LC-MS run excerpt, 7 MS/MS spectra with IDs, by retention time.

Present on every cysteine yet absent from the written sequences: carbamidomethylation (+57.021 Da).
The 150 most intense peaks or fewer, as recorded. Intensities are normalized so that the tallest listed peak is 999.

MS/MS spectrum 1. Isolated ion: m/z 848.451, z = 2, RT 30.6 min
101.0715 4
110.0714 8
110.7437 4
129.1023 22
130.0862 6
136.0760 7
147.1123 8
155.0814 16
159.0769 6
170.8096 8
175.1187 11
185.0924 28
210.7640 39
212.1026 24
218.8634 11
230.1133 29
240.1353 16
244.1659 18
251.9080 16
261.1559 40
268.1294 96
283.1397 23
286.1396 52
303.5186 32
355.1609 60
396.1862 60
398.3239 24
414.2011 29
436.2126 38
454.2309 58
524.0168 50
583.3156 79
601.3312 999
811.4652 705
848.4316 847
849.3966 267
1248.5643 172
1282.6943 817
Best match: [+42.0106]-AATQPSSTVPIPGSVNK (90%)
Mods: acetylation on the N-terminus; Theoretical neutral mass: 1694.8839 Da; Order not fixed by the main ion series: A1-A2, P5-V9, P10-I11, P12-V15
Assignments:
  101.0715 imm. Q
  129.1023 y1-H2O
  130.0862 y1-NH3
  147.1123 y1
  155.0814 internal-PG
  185.0924 b2
  212.1026 internal-TQ-H2O
  230.1133 internal-TQ
  261.1559 y2
  268.1294 b3-H2O
  286.1396 b3
  396.1862 b4-H2O
  414.2011 b4
  583.3156 y6-H2O
  601.3312 y6
  811.4652 y8
  1282.6943 y13

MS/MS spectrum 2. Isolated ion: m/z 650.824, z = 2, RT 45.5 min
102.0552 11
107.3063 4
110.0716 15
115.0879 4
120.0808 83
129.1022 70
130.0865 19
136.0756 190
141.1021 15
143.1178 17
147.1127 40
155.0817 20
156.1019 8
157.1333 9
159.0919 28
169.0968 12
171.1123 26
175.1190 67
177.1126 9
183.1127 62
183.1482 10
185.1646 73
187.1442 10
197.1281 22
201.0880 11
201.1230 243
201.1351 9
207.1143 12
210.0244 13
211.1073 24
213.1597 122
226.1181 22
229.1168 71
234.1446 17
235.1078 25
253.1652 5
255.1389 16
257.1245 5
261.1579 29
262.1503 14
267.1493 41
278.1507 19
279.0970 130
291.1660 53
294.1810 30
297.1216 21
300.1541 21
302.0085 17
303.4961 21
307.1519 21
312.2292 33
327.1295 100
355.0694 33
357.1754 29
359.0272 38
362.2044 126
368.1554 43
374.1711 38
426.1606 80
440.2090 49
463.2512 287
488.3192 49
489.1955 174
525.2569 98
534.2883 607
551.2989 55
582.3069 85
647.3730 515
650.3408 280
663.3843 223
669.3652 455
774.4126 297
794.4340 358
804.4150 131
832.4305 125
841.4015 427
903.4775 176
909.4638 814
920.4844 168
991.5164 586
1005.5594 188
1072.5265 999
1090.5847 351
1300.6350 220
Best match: EVYDFLATAGSK (99%)
Mods: none; Theoretical neutral mass: 1299.6347 Da; Order not fixed by the main ion series: E1-V2
Assignments:
  102.0552 a1
  120.0808 imm. F
  129.1022 y1-H2O
  130.0865 y1-NH3
  136.0756 imm. Y
  147.1127 y1
  201.1230 a2
  211.1073 b2-H2O
  229.1168 b2
  234.1446 y2
  261.1579 internal-FL
  279.0970 internal-YD
  291.1660 y3
  362.2044 y4
  374.1711 b3-H2O
  463.2512 y5
  489.1955 b4-H2O
  534.2883 y6
  647.3730 y7
  794.4340 y8
  909.4638 y9
  1072.5265 y10
  1300.6350 precursor

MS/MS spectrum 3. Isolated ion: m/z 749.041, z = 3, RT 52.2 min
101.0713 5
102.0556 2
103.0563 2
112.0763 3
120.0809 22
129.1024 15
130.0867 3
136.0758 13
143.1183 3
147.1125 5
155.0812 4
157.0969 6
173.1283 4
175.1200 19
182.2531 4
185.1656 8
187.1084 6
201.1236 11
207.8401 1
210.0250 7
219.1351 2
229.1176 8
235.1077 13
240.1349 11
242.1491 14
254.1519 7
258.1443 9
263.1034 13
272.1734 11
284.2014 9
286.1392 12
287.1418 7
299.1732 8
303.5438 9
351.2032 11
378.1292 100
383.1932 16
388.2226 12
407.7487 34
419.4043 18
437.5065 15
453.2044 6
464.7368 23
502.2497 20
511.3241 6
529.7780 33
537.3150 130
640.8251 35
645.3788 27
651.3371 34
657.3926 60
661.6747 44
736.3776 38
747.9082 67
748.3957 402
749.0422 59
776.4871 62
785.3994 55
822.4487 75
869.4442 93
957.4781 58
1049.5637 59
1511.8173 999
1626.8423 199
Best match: FDDLQDPLKDEDVAEALRR (90%)
Mods: none; Theoretical neutral mass: 2244.1022 Da; Order not fixed by the main ion series: F1-D2, L4-Q5, P7-L8, K9-D10, E11-D12, V13-R18
Assignments:
  101.0713 imm. Q
  102.0556 imm. E
  120.0809 imm. F
  175.1200 y1
  201.1236 internal-DL-CO
  229.1176 internal-DL
  235.1077 a2
  242.1491 internal-LQ
  263.1034 b2
  286.1392 internal-DVA
  378.1292 b3
  407.7487 y7++
  529.7780 y9++
  651.3371 y11++
  661.6747 y17+++
  749.0422 precursor+++
  869.4442 y15-NH3++
  1511.8173 y13
  1626.8423 y14

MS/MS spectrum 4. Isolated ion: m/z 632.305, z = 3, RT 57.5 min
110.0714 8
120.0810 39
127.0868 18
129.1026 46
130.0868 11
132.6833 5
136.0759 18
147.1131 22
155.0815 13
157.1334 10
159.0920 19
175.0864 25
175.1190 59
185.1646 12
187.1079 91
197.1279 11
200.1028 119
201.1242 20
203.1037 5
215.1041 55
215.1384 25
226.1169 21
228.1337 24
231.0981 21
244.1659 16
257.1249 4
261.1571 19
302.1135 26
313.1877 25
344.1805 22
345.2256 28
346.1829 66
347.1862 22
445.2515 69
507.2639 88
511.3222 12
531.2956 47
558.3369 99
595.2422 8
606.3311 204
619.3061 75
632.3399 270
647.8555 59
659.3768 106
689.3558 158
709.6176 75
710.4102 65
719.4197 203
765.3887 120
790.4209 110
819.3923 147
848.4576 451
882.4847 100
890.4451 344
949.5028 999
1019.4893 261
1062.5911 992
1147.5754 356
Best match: DVATETMKEACTLVGNR (99%)
Mods: only the fixed ones; Theoretical neutral mass: 1893.8924 Da; Order not fixed by the main ion series: D1-V2, A3-M7, A10-C11, G15-N16
Assignments:
  175.1190 y1
  187.1079 a2
  215.1041 b2
  346.1829 y3
  347.1862 y3 13C
  445.2515 y4
  558.3369 y5
  659.3768 y6
  890.4451 y8
  1019.4893 y9
  1147.5754 y10
Probable second peptide in the scan: AQLTELVNFAR, charge 2, m/z 631.35; its peaks: b2 200.1028, b3 313.1877, y4 507.2639, y5 606.3311, y6 719.4197, y7 848.4576, y8 949.5028, y9 1062.5911

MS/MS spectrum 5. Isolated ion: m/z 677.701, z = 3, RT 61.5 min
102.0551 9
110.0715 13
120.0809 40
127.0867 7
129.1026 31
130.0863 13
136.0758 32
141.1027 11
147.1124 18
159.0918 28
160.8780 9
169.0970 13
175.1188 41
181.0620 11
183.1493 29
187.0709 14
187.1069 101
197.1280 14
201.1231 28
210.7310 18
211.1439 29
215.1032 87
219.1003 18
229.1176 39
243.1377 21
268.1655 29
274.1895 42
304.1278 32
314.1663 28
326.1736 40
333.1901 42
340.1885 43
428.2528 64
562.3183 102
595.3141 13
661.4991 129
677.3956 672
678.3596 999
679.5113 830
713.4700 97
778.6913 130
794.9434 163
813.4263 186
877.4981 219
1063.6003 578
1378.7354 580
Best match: DVVEPLESVSVTLTATDKK (90%)
Mods: none; Theoretical neutral mass: 2030.0783 Da; Order not fixed by the main ion series: D1-V2, P5-L6, E7-V9, S10-V11, T12-T14, A15-K18
Assignments:
  102.0551 imm. E
  129.1026 y1-H2O
  130.0863 y1-NH3
  147.1124 y1
  183.1493 internal-PL-CO
  187.1069 a2
  201.1231 internal-VT
  211.1439 internal-PL
  215.1032 b2
  229.1176 internal-VE
  314.1663 b3
  340.1885 internal-EPL
  562.3183 y5
  794.9434 y15++
  877.4981 y8
  1063.6003 y10
  1378.7354 y13

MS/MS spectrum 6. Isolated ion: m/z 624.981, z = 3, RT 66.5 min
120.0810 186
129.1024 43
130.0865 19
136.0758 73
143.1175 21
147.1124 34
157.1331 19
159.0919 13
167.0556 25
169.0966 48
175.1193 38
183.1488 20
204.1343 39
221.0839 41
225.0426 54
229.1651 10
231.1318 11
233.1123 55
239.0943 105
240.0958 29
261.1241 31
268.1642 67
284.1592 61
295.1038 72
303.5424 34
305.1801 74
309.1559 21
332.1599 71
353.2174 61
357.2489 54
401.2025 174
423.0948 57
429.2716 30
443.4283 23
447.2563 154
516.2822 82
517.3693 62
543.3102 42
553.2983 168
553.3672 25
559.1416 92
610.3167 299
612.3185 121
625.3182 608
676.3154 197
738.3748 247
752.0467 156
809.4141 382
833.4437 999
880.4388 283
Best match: LAM[+15.9949]IACLGFAAQYAATGK (99%)
Mods: oxidation on M3; Theoretical neutral mass: 1871.9274 Da; Order not fixed by the main ion series: L1-M3, I4-A5, L7-F9
Assignments:
  120.0810 imm. F
  129.1024 y1-H2O
  130.0865 y1-NH3
  136.0758 imm. Y
  147.1124 y1
  157.1331 a2
  204.1343 y2
  261.1241 internal-M[+15.9949]I
  268.1642 b3-CH4SO
  305.1801 y3
  332.1599 b3
  447.2563 y5
  516.2822 b5
  610.3167 y6
  612.3185 b6-CH4SO
  676.3154 b6
  738.3748 y7
  809.4141 y8
  880.4388 y9

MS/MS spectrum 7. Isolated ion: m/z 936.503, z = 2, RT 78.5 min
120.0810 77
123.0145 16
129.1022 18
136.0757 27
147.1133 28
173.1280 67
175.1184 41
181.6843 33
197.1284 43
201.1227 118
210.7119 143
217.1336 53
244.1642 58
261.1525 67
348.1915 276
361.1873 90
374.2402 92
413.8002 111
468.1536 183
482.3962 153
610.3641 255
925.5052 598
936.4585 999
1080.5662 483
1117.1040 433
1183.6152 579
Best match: SLFAPFGNITDVHVLNK (90%)
Mods: none; Theoretical neutral mass: 1870.9941 Da; Order not fixed by the main ion series: S1-L2, A4-I9, T10-V12, H13-V14
Assignments:
  120.0810 imm. F
  129.1022 y1-H2O
  147.1133 y1
  173.1280 a2
  201.1227 b2
  261.1525 y2
  348.1915 b3
  374.2402 y3
  610.3641 y5
  925.5052 y8

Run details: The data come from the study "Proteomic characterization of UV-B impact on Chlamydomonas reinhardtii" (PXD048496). Taxon: Chlamydomonas reinhardtii. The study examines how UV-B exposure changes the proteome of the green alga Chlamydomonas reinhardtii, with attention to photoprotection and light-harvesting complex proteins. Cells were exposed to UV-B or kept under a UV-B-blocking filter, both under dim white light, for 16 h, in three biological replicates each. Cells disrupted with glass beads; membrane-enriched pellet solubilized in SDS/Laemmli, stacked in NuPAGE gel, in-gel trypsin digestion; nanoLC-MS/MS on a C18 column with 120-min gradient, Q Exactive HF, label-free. The proteins were cleaved with trypsin. MS used: Q Exactive HF.